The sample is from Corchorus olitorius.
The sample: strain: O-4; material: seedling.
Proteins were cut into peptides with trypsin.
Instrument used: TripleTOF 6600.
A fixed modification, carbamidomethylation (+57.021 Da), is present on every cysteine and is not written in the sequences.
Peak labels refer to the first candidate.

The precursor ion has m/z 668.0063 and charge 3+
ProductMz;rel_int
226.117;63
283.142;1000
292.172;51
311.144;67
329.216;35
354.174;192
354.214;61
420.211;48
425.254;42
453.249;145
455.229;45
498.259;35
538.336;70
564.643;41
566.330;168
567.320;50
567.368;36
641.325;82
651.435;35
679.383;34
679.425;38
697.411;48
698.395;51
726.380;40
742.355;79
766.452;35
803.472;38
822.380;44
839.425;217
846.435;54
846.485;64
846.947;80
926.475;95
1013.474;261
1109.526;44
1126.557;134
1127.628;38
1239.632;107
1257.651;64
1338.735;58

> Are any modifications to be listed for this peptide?
No, there is none to report.

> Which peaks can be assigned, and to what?
455.229 y4, 641.325 y5, 742.355 y6, 839.425 y7, 420.211 y7++, 926.475 y8, 1013.474 y9, 1126.557 y10, 1239.632 y11, 1338.735 y12, 846.435 y16++, 311.144 b2, 822.380 y7-NH3, 1109.526 y10-NH3, 283.142 a2, 226.117 internal PGA, 354.174 internal PGAQ, 453.249 internal PGAQV, 566.330 internal PGAQVL, 846.947 y16++ iso1

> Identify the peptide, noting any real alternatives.
YFPGAQVLISSPTWGNHK (firm, 99%)

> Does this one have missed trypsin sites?
No missed sites.

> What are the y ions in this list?
y4, y5, y6, y7, y8, y9, y10, y11, y12 and y16.

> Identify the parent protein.
Aspartate aminotransferase (COLO4_18928, A0A1R3J7A9), residues 111 to 128.